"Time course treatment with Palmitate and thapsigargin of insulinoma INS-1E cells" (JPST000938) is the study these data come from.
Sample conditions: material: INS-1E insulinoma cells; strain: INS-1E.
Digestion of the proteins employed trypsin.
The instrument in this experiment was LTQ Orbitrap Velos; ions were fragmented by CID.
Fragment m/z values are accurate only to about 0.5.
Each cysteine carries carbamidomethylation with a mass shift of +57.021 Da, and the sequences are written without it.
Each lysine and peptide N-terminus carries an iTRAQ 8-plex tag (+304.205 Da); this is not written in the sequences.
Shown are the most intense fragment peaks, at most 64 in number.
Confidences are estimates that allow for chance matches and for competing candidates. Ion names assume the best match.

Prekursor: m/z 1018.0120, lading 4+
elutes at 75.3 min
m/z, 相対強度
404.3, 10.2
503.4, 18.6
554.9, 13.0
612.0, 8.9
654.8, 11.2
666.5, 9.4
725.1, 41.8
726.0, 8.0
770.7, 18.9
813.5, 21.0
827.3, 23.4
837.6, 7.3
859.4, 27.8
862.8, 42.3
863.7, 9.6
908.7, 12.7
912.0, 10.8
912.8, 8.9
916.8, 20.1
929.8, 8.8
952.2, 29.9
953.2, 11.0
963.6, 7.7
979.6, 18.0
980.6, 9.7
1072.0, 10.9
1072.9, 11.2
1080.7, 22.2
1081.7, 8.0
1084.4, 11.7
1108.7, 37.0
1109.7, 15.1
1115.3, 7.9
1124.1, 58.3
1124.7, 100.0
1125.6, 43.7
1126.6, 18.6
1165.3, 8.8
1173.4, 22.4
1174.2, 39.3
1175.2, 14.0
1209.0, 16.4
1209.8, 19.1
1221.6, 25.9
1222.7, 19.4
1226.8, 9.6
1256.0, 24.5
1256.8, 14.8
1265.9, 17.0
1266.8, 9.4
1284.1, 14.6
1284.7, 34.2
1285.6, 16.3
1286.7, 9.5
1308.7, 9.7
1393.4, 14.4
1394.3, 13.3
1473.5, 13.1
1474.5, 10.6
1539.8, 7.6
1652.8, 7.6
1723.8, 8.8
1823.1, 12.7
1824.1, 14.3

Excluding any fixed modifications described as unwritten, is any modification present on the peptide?
Reportable modification: yes; oxidation on M31.

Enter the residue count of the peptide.
Its length is 32 residues.

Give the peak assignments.
- 813.5: y6
- 1284.7: y10
- 916.8: y12 2+
- 952.2: y13 2+
- 1124.1: y16 2+
- 1173.4: y17 2+
- 1209.0: y18 2+
- 1265.9: y19 2+
- 404.3: b1
- 503.4: b2
- 666.5: b3
- 837.6: b6
- 908.7: b7
- 979.6: b8
- 1108.7: b9
- 1221.6: b10
- 1308.7: b11
- 1539.8: b13
- 1652.8: b14
- 1723.8: b15
- 862.8: b15 2+
- 1823.1: b16
- 912.0: b16 2+
- 1084.4: b19 2+
- 1393.4: b22 2+
- 1473.5: b23 2+
- 1115.3: y16-H2O 2+
- 1080.7: a9 or y15 2+
- 980.6: b8 isotope
- 1109.7: b9 isotope
- 1222.7: b10 isotope
- 1285.6: y10 isotope
- 1824.1: b16 isotope

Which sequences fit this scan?
- VVYGGGAAEISCALAVSQEADKCPTLEQYAM[+15.9949]R (prob. 0.99)

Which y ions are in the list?
y6, y10, y12, y13, y16, y17, y18 and y19.

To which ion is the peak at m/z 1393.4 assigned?
Assignment for m/z 1393.4: b22 2+, i.e. the first 22 residues (VVYGGGAAEISCALAVSQEADK), charge 2+.